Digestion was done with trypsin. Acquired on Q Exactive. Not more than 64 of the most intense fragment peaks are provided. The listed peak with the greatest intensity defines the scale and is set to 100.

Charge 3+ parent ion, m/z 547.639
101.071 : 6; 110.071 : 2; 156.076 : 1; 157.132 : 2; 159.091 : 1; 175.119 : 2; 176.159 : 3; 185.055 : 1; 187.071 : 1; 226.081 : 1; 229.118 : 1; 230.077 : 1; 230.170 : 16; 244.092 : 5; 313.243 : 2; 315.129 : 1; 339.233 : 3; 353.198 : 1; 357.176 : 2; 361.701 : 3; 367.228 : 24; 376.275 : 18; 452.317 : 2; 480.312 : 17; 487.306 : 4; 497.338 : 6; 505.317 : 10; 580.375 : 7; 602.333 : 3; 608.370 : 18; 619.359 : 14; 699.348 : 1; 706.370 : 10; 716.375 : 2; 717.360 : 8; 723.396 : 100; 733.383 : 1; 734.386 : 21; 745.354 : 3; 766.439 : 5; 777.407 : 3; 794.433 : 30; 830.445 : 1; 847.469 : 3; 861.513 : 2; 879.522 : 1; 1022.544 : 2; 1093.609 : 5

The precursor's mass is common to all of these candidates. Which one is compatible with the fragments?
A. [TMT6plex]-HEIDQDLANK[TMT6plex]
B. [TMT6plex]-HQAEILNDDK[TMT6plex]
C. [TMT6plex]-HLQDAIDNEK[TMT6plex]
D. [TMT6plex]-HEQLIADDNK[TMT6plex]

Answer: C ([TMT6plex]-HLQDAIDNEK[TMT6plex]).

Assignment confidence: 99%
Peak identities: 723.396: b4, 794.433: b5, 367.228: b1, 734.386: y4, 376.275: y1, 608.370: b3, 480.312: b2, 230.170: cleaved tag, 619.359: y3, 706.370: b4-NH3, 505.317: y2, 717.360: y4-NH3, 580.375: a3, 101.071: immonium Q, 766.439: a5, 244.092: internal QD, 487.306: y2-H2O, 847.469: y5, 777.407: b5-NH3, 339.233: a1, 602.333: y3-NH3, 1022.544: b7, 716.375: y4-H2O, 452.317: a2, 357.176: internal LQD, 110.071: immonium H, 230.077: internal DN, 830.445: y5-NH3, 315.129: internal QDA, 187.071: internal DA, 229.118: internal ID, 353.198: b4-H2O++